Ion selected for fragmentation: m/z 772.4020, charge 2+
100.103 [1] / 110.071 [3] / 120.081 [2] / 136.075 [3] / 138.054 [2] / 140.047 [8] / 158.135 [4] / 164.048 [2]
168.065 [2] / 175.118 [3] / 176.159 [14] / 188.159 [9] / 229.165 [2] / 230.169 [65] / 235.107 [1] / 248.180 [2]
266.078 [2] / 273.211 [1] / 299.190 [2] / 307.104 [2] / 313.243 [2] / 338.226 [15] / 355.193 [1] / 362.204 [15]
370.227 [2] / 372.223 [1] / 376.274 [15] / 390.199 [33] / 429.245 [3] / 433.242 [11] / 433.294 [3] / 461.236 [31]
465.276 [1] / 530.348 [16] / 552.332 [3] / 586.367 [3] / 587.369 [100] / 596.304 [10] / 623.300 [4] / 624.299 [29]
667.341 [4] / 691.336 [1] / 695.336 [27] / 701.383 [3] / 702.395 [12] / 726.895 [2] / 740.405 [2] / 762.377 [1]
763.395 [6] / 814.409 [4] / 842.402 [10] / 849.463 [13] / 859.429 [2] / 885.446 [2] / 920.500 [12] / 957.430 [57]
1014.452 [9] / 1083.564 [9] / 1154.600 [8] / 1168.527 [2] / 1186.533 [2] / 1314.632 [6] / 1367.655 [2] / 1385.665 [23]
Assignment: [+229.1629]-C[+57.0215]AYAFDGPGK[+229.1629]
Reliability: firm, 99%
PTMs: a TMT 6/10/11-plex tag on the N-terminus, carbamidomethylation on C1 and a TMT 6/10/11-plex tag on K10
Formula: C64[13C]8H108N14[15N]2O19S
Precursor mass error: -0.8 ppm
Matched intensity: 78%
Organism: Nematostella vectensis
Measured neutral mass: 1542.789 Da
Order not fixed by the main ion series: none
Fragment ions: y_4 at 587.369 | cleaved tag at 230.169 | b_6 at 957.430 | b_1 at 390.199 | b_2 at 461.236 | b_3 at 624.299 | b_4 at 695.336 | y_3 at 530.348 | a_1 at 362.204 | y_1 at 376.274 | y_6 at 849.463 | y_5 at 702.395 | y_7 at 920.500 | a_2 at 433.242 | a_3 at 596.304 | b_5 at 842.402 | y_8 at 1083.564 | b_7 at 1014.452 | y_9 at 1154.600 | p-H2O++ at 763.395 | a_5 at 814.409 | a_4 at 667.341 | y_2 at 433.294 | immonium Y at 136.075 | immonium F at 120.081 | b_9 at 1168.527 | int(AY) at 235.107

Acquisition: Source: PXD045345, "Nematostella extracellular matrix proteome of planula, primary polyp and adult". Organism(s): Nematostella vectensis. The sample: material: decellularized mesoglea (extracellular matrix). The digestion used trypsin. Run on Q Exactive.